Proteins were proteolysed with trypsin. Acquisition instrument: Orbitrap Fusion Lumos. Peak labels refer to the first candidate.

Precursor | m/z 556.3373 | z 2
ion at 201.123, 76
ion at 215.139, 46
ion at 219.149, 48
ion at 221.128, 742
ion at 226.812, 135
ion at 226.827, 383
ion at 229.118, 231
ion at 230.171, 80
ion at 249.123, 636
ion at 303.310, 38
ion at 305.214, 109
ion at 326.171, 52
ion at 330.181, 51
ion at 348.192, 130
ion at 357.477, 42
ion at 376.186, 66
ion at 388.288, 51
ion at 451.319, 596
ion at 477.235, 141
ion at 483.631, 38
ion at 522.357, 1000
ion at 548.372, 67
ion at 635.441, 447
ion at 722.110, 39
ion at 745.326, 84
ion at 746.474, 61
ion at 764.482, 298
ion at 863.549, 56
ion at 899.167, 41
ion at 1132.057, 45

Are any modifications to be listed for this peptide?
Yes, it is modified: a TMTpro tag on K7.

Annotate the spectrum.
m/z 451.319: y_1 +K[+304.2071]
m/z 522.357: y_2 +A
m/z 635.441: y_3 +I
m/z 764.482: y_4 +E
m/z 863.549: y_5 +V
m/z 249.123: b_2 +TF
m/z 348.192: b_3 +V
m/z 477.235: b_4 +E
m/z 746.474: y_4-18
m/z 330.181: b_3-18
m/z 221.128: a_2
m/z 201.123: int(VE-28)
m/z 229.118: int(VE)
m/z 376.186: int(FVE)
m/z 305.214: whole tag

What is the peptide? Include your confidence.
TFVEIAK[+304.2071] (prob. 0.99)

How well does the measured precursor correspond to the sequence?
Calc. m/z 556.3378, error -0.8 ppm.

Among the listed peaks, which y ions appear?
y1, y2, y3, y4 and y5.

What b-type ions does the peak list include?
b2, b3 and b4.

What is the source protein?
Probable cytosol aminopeptidase (pepA, Q6MH10), residues 491 to 497.